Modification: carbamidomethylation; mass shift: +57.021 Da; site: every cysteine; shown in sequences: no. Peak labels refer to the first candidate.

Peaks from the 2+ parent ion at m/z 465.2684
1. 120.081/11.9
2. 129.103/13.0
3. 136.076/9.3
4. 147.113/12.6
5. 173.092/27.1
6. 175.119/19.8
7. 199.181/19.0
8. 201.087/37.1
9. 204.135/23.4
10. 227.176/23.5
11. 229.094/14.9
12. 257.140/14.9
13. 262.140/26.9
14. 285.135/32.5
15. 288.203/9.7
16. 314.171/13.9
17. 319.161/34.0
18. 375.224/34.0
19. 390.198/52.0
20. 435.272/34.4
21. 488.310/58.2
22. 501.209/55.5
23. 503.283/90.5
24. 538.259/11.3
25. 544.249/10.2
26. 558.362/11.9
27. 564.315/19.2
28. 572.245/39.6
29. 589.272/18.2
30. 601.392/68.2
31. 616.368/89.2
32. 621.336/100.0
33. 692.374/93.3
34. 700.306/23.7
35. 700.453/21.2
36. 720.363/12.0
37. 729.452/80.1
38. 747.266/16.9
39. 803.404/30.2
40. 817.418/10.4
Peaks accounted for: 129.103 y1-H2O, 147.113 y1, 173.092 a2, 201.087 b2, 204.135 y2, 314.171 b3, 319.161 y3, 390.198 y4, 503.283 y5, 616.368 y6, 729.452 y7
Top hit: AELLLADGK
Certainty: very strong
Also possible: none close
PTMs: none | Formula: C41H72N10O14 | Calculated mass: 928.5229 Da | Precursor mass error: -0.8 ppm | Share of listed intensity explained: 36% | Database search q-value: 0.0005 | Precursor neutral mass: 928.522 Da

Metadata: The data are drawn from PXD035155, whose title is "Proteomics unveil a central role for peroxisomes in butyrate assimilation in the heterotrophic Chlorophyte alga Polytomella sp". Organism of origin: Polytomella sp. SAG 198.80. Conditions of this sample: strain: SAG 198.80; material: cells; medium: HAP medium with acetate (1 gC/L); time: exponential growth phase. Enzymatic digestion was performed using trypsin. Mass spectrometer: Q Exactive HF.